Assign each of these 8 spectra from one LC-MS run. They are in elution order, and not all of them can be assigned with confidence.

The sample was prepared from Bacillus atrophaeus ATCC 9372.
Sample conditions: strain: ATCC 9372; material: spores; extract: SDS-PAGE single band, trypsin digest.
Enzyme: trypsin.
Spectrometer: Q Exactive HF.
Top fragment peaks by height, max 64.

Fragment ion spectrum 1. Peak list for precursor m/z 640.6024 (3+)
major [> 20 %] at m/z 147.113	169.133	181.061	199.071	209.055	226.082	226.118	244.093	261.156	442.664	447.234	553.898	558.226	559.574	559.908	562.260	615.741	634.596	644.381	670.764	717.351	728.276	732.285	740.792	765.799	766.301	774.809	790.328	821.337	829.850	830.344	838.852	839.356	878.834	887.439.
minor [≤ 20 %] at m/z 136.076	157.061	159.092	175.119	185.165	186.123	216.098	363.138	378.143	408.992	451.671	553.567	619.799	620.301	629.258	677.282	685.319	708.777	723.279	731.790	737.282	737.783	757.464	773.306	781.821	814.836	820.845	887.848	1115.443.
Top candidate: ENPVASHEMPLDDWNK + a calcium ion in place of two protons (+37.947 Da) (site open)
Confidence in the match: 90%
Protein: Glucose-1-dehydrogenase (BATR1942_20675, A0ABM5M4J9)
Peak labels: 839.36 = y14++ 13C, 838.85 = y14++, 226.08 = b2-H2O, 830.34 = y14-NH3++, 559.91 = y14+++ 13C, 829.85 = y14-H2O++, 559.57 = y14+++, 634.60 = precursor-H2O+++, 728.28 = b13-H2O++, 732.29 = y12-NH3++, 147.11 = y1, 447.23 = y3, 442.66 = b8-H2O++, 790.33 = y13++, 740.79 = y12++, 670.76 = b12-H2O++, 244.09 = b2, 878.83 = b15-NH3++, 261.16 = y2, 562.26 = y4, 216.10 = a2, 781.82 = y13-NH3++, 159.09 = immonium W, 451.67 = b8++, 737.78 = b13++ 13C, 731.79 = y12-H2O++, 677.28 = y5, 737.28 = b13++

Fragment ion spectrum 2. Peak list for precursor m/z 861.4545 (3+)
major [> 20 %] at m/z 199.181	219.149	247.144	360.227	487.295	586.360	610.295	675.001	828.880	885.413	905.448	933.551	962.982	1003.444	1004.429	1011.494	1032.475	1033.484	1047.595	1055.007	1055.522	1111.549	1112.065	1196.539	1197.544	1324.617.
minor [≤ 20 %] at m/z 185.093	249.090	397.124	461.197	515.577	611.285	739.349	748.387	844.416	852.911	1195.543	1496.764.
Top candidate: FVILSPDENAGYEVNPHLVSRPK as its M+1 isotope
Confidence in the match: 90%
Elemental formula: C117H181N31O35
Monoisotopic mass: 2580.3336 Da
Explained intensity: 44%
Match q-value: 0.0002
Protein: Prephenate dehydratase (pheA, A0ABM5LZE9)
Peak labels: 1011.49 = y18++, 247.14 = b2, 219.15 = a2, 360.23 = b3, 1055.01 = y19++, 933.55 = y8, 1047.60 = y9, 586.36 = y5, 1111.55 = y20++, 905.45 = y16++, 487.30 = y4, 748.39 = y13++

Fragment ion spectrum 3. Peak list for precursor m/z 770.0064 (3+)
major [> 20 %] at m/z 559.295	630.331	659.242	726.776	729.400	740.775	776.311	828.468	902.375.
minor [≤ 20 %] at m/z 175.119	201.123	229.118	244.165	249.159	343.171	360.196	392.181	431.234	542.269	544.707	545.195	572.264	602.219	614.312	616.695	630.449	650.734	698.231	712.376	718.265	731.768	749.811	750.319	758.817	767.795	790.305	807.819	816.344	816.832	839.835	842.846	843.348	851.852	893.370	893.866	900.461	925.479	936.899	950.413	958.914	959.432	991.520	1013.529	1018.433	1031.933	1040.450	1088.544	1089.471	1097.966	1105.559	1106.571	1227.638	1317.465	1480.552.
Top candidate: IDYLTADEEDNYVVAQANAR with a calcium ion in place of two protons (+37.947 Da); the site is not settled
Confidence in the match: 90%
Protein: DNA-directed RNA polymerase subunit beta (rpoB, A0ABM5M3Q1)
Peak labels: 729.40 = y7, 630.33 = y6, 828.47 = y8, 902.38 = y16++, 559.30 = y5, 431.23 = y4, 392.18 = b3, 229.12 = b2, 851.85 = y15++, 1040.45 = y18++, 893.87 = y16-NH3++, 758.82 = y13++, 958.91 = y17++, 1317.47 = b11, 175.12 = y1, 1097.97 = y19++, 991.52 = y9, 542.27 = y5-NH3, 1106.57 = y10 13C, 201.12 = a2, 843.35 = y15-NH3++, 893.37 = y16-H2O++, 816.34 = y14++, 1031.93 = y18-NH3++, 750.32 = y13-H2O++ 13C, 360.20 = y3, 1105.56 = y10, 950.41 = y17-NH3++, 712.38 = y7-NH3, 343.17 = y3-NH3, 1480.55 = b12, 1088.54 = y10-NH3, 842.85 = y15-H2O++, 749.81 = y13-H2O++, 807.82 = y14-NH3++

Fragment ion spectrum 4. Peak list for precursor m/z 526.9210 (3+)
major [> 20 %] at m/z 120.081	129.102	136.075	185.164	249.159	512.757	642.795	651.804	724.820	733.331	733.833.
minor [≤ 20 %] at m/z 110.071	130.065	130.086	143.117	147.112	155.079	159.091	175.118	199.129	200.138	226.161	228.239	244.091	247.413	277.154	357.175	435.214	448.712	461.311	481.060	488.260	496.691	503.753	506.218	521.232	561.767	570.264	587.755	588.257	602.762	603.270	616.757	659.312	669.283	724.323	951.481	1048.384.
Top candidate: LYYDGANLNAVLSK with a calcium ion in place of two protons (+37.947 Da); the site is not settled
Confidence in the match: 40%
Peak labels: 136.08 = immonium Y, 249.16 = a2, 651.80 = y12++, 129.10 = y1-H2O, 733.83 = y13++ 13C, 642.80 = y12-H2O++, 733.33 = y13++, 724.82 = y13-NH3++, 130.09 = y1-NH3, 724.32 = y13-H2O++, 147.11 = y1, 277.15 = b2, 570.26 = y11++, 561.77 = y11-NH3++

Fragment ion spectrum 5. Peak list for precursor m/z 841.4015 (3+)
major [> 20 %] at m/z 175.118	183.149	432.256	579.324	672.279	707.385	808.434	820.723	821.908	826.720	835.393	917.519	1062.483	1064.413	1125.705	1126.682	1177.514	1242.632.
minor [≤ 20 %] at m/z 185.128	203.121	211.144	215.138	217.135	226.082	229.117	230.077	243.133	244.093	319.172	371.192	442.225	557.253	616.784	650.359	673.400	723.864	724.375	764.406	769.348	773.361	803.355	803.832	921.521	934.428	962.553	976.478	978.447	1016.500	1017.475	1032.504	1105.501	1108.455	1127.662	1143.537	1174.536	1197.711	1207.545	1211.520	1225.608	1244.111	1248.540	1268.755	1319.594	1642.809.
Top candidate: none found

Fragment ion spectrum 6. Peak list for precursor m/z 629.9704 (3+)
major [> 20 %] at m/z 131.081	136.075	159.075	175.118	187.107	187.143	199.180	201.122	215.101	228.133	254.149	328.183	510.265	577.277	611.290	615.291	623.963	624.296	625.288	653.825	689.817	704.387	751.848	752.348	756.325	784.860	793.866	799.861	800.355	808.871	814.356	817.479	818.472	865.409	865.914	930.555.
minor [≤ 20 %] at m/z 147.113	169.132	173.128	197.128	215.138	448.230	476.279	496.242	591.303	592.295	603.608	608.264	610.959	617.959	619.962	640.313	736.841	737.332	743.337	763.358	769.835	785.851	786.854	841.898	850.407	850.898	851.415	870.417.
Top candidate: unknown

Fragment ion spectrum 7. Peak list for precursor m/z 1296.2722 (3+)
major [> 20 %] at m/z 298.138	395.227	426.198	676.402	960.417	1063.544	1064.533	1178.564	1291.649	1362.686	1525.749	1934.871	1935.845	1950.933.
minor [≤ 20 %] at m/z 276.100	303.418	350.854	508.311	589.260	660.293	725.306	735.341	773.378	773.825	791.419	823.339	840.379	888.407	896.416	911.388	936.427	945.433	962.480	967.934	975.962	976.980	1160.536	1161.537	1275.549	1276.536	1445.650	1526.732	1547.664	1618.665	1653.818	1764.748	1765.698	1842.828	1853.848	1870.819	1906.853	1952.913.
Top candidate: M(+15.99)QGYDVLHPMGWDAFGLPAEQYALDTGNDPAIFTK as its M+2 isotope
Confidence in the match: 98%
Elemental formula: C176H254N42O54S2
Monoisotopic mass: 3883.7862 Da
Explained intensity: 66%
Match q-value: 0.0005
Protein: Leucine--tRNA ligase (leuS, A0ABM5M0D6)
Peak labels: 676.40 = y6, 1178.56 = y11, 395.23 = y3, 1934.87 = b17, 1950.93 = y18, 1063.54 = y10, 426.20 = PAEQ internal, 1362.69 = y13, 1291.65 = y12, 1525.75 = y14, 960.42 = b8, 298.14 = PAE internal, 975.96 = y18++, 589.26 = PAEQY internal, 1906.85 = a17, 1764.75 = b15, 967.93 = b17++, 276.10 = b2, 660.29 = PAEQYA internal, 508.31 = y4, 911.39 = b16++, 1653.82 = y15, 791.42 = y7, 1161.54 = y11-NH3, 773.83 = b13++

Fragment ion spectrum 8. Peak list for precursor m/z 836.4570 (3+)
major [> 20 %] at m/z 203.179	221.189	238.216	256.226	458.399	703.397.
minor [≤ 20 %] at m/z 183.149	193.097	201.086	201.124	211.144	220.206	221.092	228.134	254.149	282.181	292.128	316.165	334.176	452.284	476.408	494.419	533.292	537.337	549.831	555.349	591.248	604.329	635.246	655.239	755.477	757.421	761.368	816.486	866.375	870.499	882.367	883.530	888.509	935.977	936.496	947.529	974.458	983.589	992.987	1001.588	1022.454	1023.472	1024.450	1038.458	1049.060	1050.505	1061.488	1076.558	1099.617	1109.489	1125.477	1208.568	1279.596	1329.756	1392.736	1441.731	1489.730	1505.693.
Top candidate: FSVLTAVGLLPIAVSGVNIDDM(+15.99)MK as its M+1 isotope
Confidence in the match: 45%
Next best: FSVLTAVGLLPIAVSGVNIDDMM(+15.99)K as its M+1 isotope (prob. 40%)
The site of the modification is ambiguous.
Protein: Glucose-6-phosphate isomerase (pgi, A0ABM5M0D8)
Peak labels for the first candidate: 316.17 = b3-H2O, 1125.48 = y10, 1001.59 = b10, 655.24 = y5, 888.51 = b9, 1038.46 = y9, 935.98 = y18-NH3++, 983.59 = b10-H2O, 870.50 = b9-H2O, 882.37 = y7, 1061.49 = y10-CH4SO, 1441.73 = y14-CH4SO, 974.46 = y9-CH4SO, 757.42 = b8-H2O, 334.18 = b3